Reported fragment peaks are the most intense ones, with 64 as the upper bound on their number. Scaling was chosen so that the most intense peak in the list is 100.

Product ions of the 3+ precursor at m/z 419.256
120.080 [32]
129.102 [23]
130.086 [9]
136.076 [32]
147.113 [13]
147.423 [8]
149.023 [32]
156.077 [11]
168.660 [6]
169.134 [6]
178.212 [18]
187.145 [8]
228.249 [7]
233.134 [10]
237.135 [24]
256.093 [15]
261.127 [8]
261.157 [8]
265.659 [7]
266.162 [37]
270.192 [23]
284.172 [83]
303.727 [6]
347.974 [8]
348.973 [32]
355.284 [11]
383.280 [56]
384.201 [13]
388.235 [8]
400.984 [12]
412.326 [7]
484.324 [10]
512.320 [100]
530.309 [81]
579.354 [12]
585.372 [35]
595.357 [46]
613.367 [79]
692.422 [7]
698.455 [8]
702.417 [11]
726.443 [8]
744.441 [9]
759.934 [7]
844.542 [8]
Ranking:
#1 RLLETIFVHK | high, 99%
Modifications: none; Molecular formula: C59H98N16O14; Monoisotopic mass: 1254.7448 Da; Explained intensity: 70%; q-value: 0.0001; Source protein: very-long-chain enoyl-CoA reductase (LOC113496889, A0A7E5VUQ6); Precursor neutral mass: 1254.746 Da; Order not shown by the fragments: R1-L2, F7-V8
Fragment matches:
120.080 [32] = imm(F)
129.102 [23] = y1-H2O
130.086 [9] = y1-NH3
136.076 [32] = unassigned
147.113 [13] = y1
147.423 [8] = unassigned
149.023 [32] = unassigned
156.077 [11] = unassigned
168.660 [6] = unassigned
169.134 [6] = unassigned
178.212 [18] = unassigned
187.145 [8] = unassigned
228.249 [7] = unassigned
233.134 [10] = unassigned
237.135 [24] = int(VH)
256.093 [15] = unassigned
261.127 [8] = unassigned
261.157 [8] = unassigned
265.659 [7] = y4^2
266.162 [37] = y2-H2O
270.192 [23] = b2
284.172 [83] = y2
303.727 [6] = unassigned
347.974 [8] = unassigned
348.973 [32] = unassigned
355.284 [11] = a3
383.280 [56] = b3
384.201 [13] = int(FVH)
388.235 [8] = unassigned
400.984 [12] = unassigned
412.326 [7] = unassigned
484.324 [10] = a4
512.320 [100] = b4
530.309 [81] = y4
579.354 [12] = unassigned
585.372 [35] = a5
595.357 [46] = b5-H2O
613.367 [79] = b5
692.422 [7] = unassigned
698.455 [8] = unassigned
702.417 [11] = unassigned
726.443 [8] = unassigned
744.441 [9] = y6
759.934 [7] = unassigned
844.542 [8] = unassigned

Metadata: The study's record names Spodoptera frugiperda and Trichoplusia ni. Protease used: trypsin. Processing: isotope clusters collapsed and converted to charge 1; other peaks left as measured.